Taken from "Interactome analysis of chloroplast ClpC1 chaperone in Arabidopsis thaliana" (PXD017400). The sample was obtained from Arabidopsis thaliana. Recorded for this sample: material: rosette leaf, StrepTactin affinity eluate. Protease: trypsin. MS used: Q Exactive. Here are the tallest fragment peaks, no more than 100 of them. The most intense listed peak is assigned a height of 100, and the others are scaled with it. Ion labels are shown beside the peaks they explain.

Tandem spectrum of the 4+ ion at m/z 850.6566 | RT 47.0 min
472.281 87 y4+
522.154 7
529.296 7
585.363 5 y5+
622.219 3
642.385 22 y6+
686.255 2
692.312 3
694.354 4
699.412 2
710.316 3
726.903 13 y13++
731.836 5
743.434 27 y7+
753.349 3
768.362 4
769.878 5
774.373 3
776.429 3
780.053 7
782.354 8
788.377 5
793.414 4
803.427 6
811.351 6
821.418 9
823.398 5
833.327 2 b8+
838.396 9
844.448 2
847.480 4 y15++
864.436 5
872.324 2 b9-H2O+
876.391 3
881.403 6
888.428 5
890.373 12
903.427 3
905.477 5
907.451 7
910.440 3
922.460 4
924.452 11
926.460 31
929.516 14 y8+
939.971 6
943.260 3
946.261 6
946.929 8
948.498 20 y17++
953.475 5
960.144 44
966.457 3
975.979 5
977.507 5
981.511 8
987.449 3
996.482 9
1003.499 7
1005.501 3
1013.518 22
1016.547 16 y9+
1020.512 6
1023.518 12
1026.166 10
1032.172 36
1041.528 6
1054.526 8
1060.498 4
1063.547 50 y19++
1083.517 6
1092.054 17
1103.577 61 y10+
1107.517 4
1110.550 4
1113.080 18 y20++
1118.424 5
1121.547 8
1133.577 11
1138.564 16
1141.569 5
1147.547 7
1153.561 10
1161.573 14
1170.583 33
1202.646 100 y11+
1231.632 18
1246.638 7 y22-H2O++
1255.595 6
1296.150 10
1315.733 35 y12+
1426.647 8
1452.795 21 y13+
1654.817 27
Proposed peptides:
1) AESETGEEGPM(cam)VTESDIQHIVSSWTGIPVEK | 0.30
2) AESETGEEGPMVTE(cam)SDIQHIVSSWTGIPVEK | 0.20
3) AESETGEE(cam)GPMVTESDIQHIVSSWTGIPVEK | 0.10
4) AESE(cam)TGEEGPMVTESDIQHIVSSWTGIPVEK | 0.10
5) none of these | 0.30
Too few site-determining ions to place the modification firmly.